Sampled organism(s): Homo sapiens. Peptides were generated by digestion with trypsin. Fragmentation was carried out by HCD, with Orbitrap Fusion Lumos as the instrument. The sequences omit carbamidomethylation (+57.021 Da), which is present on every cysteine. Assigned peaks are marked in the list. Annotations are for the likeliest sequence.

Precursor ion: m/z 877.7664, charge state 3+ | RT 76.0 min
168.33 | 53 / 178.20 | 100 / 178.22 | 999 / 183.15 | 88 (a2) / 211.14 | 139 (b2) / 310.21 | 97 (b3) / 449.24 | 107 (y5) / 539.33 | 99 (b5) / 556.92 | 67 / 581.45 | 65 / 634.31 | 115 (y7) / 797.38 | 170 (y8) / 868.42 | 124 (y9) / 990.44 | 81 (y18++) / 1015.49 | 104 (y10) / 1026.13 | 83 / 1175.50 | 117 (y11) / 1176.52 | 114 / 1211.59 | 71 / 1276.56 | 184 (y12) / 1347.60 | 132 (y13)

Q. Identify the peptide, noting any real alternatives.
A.
1) PLVQTIFEGGK[GG]ATCFAYGQTGSGK, firm, 99%